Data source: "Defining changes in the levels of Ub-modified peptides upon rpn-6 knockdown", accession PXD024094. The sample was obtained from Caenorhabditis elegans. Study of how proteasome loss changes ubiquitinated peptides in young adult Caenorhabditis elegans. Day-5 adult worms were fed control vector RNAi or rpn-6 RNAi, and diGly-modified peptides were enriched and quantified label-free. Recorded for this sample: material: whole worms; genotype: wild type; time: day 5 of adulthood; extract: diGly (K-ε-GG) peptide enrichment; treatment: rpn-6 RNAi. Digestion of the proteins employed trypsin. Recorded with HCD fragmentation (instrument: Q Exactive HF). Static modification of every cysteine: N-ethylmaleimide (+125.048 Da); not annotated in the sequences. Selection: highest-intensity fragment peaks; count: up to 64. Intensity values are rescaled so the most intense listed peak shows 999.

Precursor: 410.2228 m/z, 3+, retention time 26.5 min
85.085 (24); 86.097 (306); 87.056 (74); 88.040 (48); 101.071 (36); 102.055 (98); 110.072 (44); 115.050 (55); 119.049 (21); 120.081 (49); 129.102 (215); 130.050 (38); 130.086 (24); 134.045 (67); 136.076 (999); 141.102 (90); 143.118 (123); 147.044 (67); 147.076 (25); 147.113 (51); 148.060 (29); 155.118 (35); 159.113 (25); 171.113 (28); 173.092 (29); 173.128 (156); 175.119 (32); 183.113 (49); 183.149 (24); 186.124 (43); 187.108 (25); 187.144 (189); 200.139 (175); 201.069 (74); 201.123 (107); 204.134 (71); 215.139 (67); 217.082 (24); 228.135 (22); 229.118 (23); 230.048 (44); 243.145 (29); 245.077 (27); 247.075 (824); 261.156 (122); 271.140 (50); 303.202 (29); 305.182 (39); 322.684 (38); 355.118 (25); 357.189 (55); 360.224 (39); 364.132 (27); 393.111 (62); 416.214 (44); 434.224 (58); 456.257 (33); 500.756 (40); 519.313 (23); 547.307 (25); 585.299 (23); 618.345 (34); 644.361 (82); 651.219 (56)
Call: NK[GG]VEPIETGK (0.99)
Mods: a diglycine remnant of ubiquitin on K2 | Elemental formula: C52H89N15O19 | Share of listed intensity explained: 24% | Peptide ends: one end was not made by the enzyme | Order not shown by the fragments: N1-K2
Annotation: 147.113 [y1 +K], 204.134 [y2 +G], 305.182 [y3 +T], 434.224 [y4 +E], 547.307 [y5 +I], 644.361 [y6 +P], 322.684 [y6++], 357.189 [b2 +NK[GG]], 456.257 [b3 +V], 585.299 [b4 +E], 129.102 [y1-H2O], 130.086 [y1-NH3], 186.124 [y2-H2O], 187.108 [y2-NH3], 416.214 [y4-H2O], 87.056 [a1], 86.097 [imm(L/I)], 102.055 [imm(E)]